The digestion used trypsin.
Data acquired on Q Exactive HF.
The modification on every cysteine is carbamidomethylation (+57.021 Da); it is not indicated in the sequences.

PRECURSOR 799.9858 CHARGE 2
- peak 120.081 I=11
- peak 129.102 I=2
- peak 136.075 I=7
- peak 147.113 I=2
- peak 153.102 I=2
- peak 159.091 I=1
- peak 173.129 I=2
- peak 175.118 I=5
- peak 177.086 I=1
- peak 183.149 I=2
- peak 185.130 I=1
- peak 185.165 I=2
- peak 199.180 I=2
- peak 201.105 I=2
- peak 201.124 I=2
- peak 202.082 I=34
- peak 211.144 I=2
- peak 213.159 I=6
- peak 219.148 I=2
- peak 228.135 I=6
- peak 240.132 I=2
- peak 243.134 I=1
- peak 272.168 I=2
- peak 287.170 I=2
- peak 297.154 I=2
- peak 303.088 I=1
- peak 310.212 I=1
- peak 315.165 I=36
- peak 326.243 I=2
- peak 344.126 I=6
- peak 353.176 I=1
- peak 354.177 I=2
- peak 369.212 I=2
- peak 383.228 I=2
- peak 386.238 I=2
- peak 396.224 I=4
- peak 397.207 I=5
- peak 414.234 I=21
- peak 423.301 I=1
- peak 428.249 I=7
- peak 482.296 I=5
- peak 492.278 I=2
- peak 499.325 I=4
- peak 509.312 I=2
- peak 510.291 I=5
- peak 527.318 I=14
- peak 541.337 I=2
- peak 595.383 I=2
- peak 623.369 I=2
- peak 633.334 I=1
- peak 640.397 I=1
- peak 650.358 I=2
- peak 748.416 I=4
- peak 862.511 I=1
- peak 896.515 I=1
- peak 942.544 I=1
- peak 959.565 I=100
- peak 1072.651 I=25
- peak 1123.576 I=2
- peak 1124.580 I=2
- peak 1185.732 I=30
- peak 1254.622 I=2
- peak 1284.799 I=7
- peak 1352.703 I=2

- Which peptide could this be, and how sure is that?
  SNLVLIPLVLAGYAR
Estimated confidence: 0.99

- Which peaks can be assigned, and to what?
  {"136.075": "Y immonium", "175.118": "y1", "183.149": "internal IP-CO", "185.130": "internal LA", "185.165": "internal LV-CO", "202.082": "b2", "211.144": "internal IP", "213.159": "internal LV", "228.135": "internal NL", "287.170": "a3", "297.154": "b3-H2O", "310.212": "internal PLV", "315.165": "b3", "326.243": "internal LVL", "386.238": "a4", "396.224": "b4-H2O", "397.207": "b4-NH3", "414.234": "b4", "499.325": "a5", "509.312": "b5-H2O", "510.291": "b5-NH3", "527.318": "b5", "623.369": "b6-NH3", "633.334": "y6-NH3", "640.397": "b6", "650.358": "y6", "862.511": "y8", "942.544": "y9-NH3", "959.565": "y9", "1072.651": "y10", "1185.732": "y11", "1284.799": "y12"}